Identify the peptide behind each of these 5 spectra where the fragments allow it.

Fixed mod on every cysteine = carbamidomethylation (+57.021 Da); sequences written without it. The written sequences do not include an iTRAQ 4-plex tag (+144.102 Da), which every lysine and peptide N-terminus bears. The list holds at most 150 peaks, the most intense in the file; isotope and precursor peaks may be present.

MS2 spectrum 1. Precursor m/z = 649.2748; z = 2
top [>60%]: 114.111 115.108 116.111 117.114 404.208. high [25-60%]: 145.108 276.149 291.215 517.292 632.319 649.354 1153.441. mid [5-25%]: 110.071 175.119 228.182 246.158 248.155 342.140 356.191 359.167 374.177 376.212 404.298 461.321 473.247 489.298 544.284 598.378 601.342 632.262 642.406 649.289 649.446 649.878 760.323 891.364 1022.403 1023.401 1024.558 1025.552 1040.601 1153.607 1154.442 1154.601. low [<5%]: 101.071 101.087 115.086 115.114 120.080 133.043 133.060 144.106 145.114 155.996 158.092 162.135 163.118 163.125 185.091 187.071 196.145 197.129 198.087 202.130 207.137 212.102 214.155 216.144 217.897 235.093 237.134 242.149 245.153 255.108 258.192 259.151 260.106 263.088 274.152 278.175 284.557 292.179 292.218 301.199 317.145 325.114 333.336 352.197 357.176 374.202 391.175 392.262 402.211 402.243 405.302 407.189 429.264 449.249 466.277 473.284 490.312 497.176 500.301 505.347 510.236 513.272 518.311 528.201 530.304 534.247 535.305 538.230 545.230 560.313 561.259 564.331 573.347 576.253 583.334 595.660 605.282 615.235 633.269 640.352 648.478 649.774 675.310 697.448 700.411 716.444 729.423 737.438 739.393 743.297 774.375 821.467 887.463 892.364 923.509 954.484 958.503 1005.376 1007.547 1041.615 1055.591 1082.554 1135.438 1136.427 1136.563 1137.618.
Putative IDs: {"MMMQSGESD[Dehydrated]R": "moderate, 80%", "MMMQSGES[Dehydrated]DR": "very low, 10%"}
These differ only in where the modification sits.
Taxon: Mus musculus
Fragment ions, taking the likeliest candidate: 175.119 [y1] | 359.167 [y3] | 545.230 [y5] | 632.262 [y6] | 760.323 [y7] | 891.364 [y8] | 1022.403 [y9] | 276.149 [b1] | 407.189 [b2] | 538.230 [b3] | 158.092 [y1-NH3] | 255.108 [y2-NH3] | 342.140 [y3-NH3] | 528.201 [y5-NH3] | 615.235 [y6-NH3] | 743.297 [y7-NH3] | 1005.376 [y9-NH3] | 248.155 [a1] | 510.236 [a3] | 101.071 [imm. Q] | 145.108 [intact tag] | 114.111 [reporter] | 115.108 [reporter] | 115.114 [reporter] | 116.111 [reporter] | 117.114 [reporter] | 633.269 [y6 13C] | 892.364 [y8 13C] | 1023.401 [y9 13C]

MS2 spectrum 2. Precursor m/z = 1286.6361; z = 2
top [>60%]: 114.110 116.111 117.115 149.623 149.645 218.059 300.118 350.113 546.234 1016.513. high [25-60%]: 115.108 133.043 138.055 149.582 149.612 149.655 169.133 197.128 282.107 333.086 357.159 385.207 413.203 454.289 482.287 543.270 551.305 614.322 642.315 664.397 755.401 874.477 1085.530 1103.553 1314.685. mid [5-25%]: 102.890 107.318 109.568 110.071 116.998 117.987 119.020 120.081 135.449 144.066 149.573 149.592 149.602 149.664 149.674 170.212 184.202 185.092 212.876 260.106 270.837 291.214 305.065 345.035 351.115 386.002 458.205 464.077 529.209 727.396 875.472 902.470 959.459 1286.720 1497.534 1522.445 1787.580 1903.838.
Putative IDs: {"LSHCLFNSPLPSDIISTPVCGN": "high, 90%"}
Modifications: only the fixed ones; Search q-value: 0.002; Taxon: Mus musculus
Fragment ions: 350.113 [y3] | 546.234 [y5] | 482.287 [b3] | 642.315 [b4] | 755.401 [b5] | 902.470 [b6] | 1016.513 [b7] | 1103.553 [b8] | 333.086 [y3-NH3] | 529.209 [y5-NH3] | 1085.530 [b8-H2O] | 454.289 [a3] | 614.322 [a4] | 874.477 [a6] | 282.107 [internal PSD-H2O] | 300.118 [internal PSD] | 357.159 [internal PVC] | 385.207 [internal STPV] | 413.203 [internal LPSD] | 458.205 [internal TPVC] | 110.071 [imm. H] | 120.081 [imm. F] | 133.043 [imm. C(cam)] | 114.110 [reporter] | 115.108 [reporter] | 116.111 [reporter] | 117.115 [reporter] | 351.115 [y3 13C]

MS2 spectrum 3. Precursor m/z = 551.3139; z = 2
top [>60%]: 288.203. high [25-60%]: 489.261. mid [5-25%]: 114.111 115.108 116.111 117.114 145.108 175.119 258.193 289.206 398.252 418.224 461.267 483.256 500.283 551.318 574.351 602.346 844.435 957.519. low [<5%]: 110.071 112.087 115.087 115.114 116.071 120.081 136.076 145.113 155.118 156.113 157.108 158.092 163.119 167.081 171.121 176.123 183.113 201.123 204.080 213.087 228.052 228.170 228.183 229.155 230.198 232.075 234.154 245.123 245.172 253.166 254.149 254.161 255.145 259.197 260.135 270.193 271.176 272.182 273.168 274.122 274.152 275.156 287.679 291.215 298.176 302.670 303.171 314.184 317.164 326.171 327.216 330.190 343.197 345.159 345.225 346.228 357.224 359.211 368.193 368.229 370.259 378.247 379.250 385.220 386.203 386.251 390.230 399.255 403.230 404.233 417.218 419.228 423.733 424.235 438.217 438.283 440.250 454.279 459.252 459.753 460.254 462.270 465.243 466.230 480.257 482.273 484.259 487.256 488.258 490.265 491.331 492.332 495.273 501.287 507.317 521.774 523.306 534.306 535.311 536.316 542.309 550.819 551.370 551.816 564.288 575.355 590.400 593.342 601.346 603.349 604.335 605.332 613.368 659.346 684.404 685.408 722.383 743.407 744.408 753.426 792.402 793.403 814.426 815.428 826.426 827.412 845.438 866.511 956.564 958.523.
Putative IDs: {"LCAIPN[Deamidated]LR": "very high, 99%"}
Modifications: deamidation on N6; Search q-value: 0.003; Taxon: Mus musculus
Fragment ions: 175.119 [y1] | 288.203 [y2] | 403.230 [y3] | 500.283 [y4] | 613.368 [y5] | 684.404 [y6] | 844.435 [y7] | 258.193 [b1] | 418.224 [b2] | 489.261 [b3] | 602.346 [b4] | 814.426 [b6] | 157.108 [y1-H2O] | 158.092 [y1-NH3] | 270.193 [y2-H2O] | 271.176 [y2-NH3] | 385.220 [y3-H2O] | 386.203 [y3-NH3] | 482.273 [y4-H2O] | 483.256 [y4-NH3] | 827.412 [y7-NH3] | 230.198 [a1] | 390.230 [a2] | 461.267 [a3] | 574.351 [a4] | 542.309 [parent-H2O²⁺] | 551.318 [parent²⁺] | 204.080 [internal CA-CO] | 213.087 [internal PN[Deamidated]] | 232.075 [internal CA] | 326.171 [internal IPN[Deamidated]] | 345.159 [internal CAI] | 112.087 [imm. R-NH3] | 145.108 [intact tag] | 114.111 [reporter] | 115.108 [reporter] | 115.114 [reporter] | 116.111 [reporter] | 117.114 [reporter] | 176.123 [y1 13C] | 259.197 [b1 13C] | 272.182 [y2-NH3 13C] | 289.206 [y2 13C] | 404.233 [y3 13C] | 419.228 [b2 13C] | 462.270 [a3 13C] | 484.259 [y4-NH3 13C] | 490.265 [b3 13C] | 501.287 [y4 13C] | 551.816 [parent²⁺ 13C] | 575.355 [a4 13C] | 603.349 [b4 13C] | 685.408 [y6 13C] | 815.428 [b6 13C] | 845.438 [y7 13C]

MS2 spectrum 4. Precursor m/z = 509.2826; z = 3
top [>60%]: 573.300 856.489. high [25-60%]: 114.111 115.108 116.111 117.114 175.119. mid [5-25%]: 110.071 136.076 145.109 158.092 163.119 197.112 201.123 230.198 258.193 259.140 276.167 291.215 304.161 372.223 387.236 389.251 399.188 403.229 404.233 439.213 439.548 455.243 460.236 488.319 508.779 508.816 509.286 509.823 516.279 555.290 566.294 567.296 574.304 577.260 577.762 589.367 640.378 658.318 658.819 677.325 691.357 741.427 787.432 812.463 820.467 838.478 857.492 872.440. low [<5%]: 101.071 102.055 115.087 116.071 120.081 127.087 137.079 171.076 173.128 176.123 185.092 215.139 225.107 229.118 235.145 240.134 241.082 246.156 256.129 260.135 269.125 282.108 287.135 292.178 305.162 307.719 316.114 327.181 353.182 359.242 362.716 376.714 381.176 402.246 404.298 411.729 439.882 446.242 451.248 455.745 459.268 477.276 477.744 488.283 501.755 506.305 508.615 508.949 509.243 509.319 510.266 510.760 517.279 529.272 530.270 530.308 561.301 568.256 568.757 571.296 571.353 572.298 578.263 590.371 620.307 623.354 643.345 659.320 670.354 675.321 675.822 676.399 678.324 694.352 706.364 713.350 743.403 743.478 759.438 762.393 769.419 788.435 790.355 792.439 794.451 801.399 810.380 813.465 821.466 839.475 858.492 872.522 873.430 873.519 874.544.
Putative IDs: {"LEEGPPT[Dehydrated]STVLTR": "moderate, 75%", "LEEGPPTS[Dehydrated]TVLTR": "very low, 10%"}
These differ only in where the modification sits.
Taxon: Mus musculus
Fragment ions, taking the likeliest candidate: 175.119 [y1] | 276.167 [y2] | 389.251 [y3] | 488.319 [y4] | 589.367 [y5] | 676.399 [y6] | 759.438 [y7] | 856.489 [y8] | 477.276 [y9²⁺] | 258.193 [b1] | 387.236 [b2] | 516.279 [b3] | 573.300 [b4] | 670.354 [b5] | 158.092 [y1-NH3] | 259.140 [y2-NH3] | 372.223 [y3-NH3] | 571.353 [y5-H2O] | 741.427 [y7-H2O] | 838.478 [y8-H2O] | 561.301 [y11-H2O²⁺] | 555.290 [b4-H2O] | 230.198 [a1] | 359.242 [a2] | 488.283 [a3] | 509.286 [parent³⁺] | 171.076 [internal T[Dehydrated]S] | 173.128 [internal TV-CO] | 201.123 [internal TV] | 215.139 [internal LT] | 316.114 [internal EEG] | 381.176 [internal EGPP] | 102.055 [imm. E] | 145.109 [intact tag] | 114.111 [reporter] | 115.108 [reporter] | 116.111 [reporter] | 117.114 [reporter] | 176.123 [y1 13C] | 517.279 [b3 13C] | 574.304 [b4 13C] | 590.371 [y5 13C] | 839.475 [y8-H2O 13C] | 857.492 [y8 13C] | 858.492 [y8 13C2]

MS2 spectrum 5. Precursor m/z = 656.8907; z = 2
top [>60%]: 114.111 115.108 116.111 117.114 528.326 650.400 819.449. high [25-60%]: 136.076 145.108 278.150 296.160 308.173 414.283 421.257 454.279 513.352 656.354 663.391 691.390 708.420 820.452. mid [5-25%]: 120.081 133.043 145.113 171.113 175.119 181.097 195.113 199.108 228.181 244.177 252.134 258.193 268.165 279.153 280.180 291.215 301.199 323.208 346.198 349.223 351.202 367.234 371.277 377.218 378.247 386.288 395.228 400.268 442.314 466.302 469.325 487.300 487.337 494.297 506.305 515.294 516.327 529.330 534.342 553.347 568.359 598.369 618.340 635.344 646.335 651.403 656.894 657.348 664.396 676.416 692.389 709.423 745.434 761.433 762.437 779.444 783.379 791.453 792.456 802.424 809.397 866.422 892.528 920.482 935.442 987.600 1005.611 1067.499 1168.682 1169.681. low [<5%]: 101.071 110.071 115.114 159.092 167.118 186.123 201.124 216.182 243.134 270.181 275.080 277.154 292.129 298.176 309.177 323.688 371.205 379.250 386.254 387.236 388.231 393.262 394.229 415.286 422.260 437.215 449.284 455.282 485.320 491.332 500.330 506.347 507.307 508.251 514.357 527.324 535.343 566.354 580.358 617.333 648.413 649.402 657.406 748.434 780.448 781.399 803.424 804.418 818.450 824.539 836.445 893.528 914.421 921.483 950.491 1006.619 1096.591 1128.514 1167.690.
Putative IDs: {"YLIEPVKY": "very high, 99%"}
Modifications: only the fixed ones; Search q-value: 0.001; Taxon: Mus musculus
Fragment ions: 454.279 [y2] | 553.347 [y3] | 650.400 [y4] | 779.444 [y5] | 892.528 [y6] | 1005.611 [y7] | 308.173 [b1] | 421.257 [b2] | 534.342 [b3] | 663.391 [b4] | 566.354 [b7²⁺] | 761.433 [y5-H2O] | 987.600 [y7-H2O] | 516.327 [b3-H2O] | 280.180 [a1] | 393.262 [a2] | 506.347 [a3] | 656.894 [parent²⁺] | 469.325 [internal PVK] | 598.369 [internal EPVK] | 136.076 [imm. Y] | 145.108 [intact tag] | 114.111 [reporter] | 115.108 [reporter] | 115.114 [reporter] | 116.111 [reporter] | 117.114 [reporter] | 309.177 [b1 13C] | 422.260 [b2 13C] | 455.282 [y2 13C] | 535.343 [b3 13C] | 651.403 [y4 13C] | 664.396 [b4 13C] | 762.437 [y5-H2O 13C] | 780.448 [y5 13C] | 893.528 [y6 13C] | 1006.619 [y7 13C]

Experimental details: Derived from Mus musculus. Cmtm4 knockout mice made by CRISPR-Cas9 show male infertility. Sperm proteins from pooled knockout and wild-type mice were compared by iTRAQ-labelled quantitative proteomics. Conditions of this sample: material: sperm; itraq mix: Cmtm4 knockout and wild type. Enzyme: trypsin. Acquisition was done on Q Exactive.